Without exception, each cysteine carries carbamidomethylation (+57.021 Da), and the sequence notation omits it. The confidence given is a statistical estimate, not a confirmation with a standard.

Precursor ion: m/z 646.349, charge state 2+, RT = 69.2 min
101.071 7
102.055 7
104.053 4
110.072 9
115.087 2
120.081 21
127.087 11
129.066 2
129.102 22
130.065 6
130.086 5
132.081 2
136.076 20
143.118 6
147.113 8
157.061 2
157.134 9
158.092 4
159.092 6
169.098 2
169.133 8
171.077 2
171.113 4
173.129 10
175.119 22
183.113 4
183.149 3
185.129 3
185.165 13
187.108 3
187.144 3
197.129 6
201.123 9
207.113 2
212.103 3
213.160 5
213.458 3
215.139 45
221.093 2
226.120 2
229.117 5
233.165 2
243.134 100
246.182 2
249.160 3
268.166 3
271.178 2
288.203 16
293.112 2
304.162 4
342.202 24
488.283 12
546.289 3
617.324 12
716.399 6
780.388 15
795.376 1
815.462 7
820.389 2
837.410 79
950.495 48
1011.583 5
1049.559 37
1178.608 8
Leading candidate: IEVLGYEAELR - 0.99
PTMs: none
Calculated monoisotopic mass: 1290.6820 Da
Matched intensity: 71%
Cleavages seen: 9 of 10
Protein match: Ankyrin (DPMN_032705, A0A9D4RI74)
Protein positions: 764-774
Protein's organism: Dreissena polymorpha
Order taken from the database: A8-E9
Explained peaks:
243.134	b2
837.410	y7
950.495	y8
215.139	a2
1049.559	y9
342.202	b3
175.119	y1
136.076	immonium Y
288.203	y2
780.388	y6
185.165	internal-VL-CO
617.324	y5
488.283	y4
201.123	internal-EV-CO
1178.608	y10
102.055	immonium E
143.118	internal-LG-CO
229.117	internal-EV
213.160	internal-VL
171.113	internal-LG
158.092	y1-NH3
221.093	internal-GY
271.178	y2-NH3
293.112	internal-YE
820.389	y7-NH3

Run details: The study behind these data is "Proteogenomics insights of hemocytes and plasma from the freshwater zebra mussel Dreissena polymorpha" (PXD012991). The sample is from Dreissena polymorpha. Proteins run briefly into SDS-PAGE, excised as a single band, trypsin digested; peptides analysed by LC-MS/MS on a Q Exactive HF. Digest: trypsin.